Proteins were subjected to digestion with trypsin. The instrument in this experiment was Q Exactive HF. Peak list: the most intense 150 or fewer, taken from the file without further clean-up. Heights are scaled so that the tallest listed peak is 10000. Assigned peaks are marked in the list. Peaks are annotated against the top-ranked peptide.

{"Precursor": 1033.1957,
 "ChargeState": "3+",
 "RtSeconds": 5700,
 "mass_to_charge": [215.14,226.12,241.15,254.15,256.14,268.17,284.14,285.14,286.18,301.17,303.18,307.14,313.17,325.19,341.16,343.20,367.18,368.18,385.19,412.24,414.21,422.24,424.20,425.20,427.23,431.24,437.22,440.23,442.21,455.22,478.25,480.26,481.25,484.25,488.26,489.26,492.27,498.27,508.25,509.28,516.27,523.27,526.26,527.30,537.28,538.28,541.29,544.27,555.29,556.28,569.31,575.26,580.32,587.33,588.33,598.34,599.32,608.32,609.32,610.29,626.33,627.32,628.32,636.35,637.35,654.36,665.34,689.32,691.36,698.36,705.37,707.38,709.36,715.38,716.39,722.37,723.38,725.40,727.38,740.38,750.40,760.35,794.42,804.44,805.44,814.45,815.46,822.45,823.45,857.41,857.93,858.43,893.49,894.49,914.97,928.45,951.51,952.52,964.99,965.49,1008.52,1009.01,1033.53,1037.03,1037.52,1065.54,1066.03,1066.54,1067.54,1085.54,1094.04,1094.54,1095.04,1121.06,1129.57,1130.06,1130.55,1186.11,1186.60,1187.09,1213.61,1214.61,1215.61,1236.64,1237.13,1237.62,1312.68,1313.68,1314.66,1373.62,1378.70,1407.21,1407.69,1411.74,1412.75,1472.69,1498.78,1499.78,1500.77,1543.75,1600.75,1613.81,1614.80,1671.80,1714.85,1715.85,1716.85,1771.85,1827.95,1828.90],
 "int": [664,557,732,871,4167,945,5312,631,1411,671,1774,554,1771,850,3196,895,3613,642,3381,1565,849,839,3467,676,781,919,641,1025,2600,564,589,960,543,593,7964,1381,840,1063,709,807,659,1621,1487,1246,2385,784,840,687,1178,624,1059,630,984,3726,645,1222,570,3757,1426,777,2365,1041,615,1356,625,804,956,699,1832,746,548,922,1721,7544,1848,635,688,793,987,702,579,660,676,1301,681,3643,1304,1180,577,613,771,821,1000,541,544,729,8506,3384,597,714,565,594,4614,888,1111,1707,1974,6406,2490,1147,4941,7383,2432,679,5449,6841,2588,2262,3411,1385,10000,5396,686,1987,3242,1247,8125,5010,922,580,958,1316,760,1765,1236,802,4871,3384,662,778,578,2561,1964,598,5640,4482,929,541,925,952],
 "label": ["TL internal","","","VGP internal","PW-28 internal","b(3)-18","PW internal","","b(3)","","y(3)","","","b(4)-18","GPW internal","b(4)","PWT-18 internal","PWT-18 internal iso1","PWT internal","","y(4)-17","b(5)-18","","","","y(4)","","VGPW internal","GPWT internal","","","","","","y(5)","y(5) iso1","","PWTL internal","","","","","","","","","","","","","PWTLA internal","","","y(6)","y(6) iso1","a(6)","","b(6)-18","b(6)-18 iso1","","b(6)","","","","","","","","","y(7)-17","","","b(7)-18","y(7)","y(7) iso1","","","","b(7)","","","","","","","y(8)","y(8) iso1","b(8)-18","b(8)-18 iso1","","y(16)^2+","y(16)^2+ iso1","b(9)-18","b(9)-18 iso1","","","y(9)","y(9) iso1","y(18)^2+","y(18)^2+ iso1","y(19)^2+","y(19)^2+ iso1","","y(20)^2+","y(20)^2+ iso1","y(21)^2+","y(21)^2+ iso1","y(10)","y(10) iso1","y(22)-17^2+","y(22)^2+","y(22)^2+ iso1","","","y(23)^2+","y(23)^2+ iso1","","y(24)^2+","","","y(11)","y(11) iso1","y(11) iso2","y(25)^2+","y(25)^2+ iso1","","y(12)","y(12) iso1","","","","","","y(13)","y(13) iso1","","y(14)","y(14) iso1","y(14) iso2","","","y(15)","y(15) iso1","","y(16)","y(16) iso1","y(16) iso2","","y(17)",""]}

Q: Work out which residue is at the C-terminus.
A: It is arginine (R).

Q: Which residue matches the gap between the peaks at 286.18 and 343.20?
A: Observed difference: 57.02. Matching residue: glycine (G). Residue mass: 57.02.

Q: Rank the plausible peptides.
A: SVVGPWTLAGGGSTITDSVVFDHVQVGQGAR - almost certain

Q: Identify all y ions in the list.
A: y3, y4, y5, y6, y7, y8, y9, y10, y11, y12, y13, y14, y15, y16, y17, y18, y19, y20, y21, y22, y23, y24 and y25.

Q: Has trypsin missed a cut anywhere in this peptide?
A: None present.

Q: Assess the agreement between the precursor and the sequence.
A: Theoretical m/z 1033.1949; mass error +0.8 ppm.

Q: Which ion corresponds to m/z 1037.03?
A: The peak at m/z 1037.03 comes from y(20)^2+, that is, the last 20 residues (GSTITDSVVFDHVQVGQGAR), charge 2+.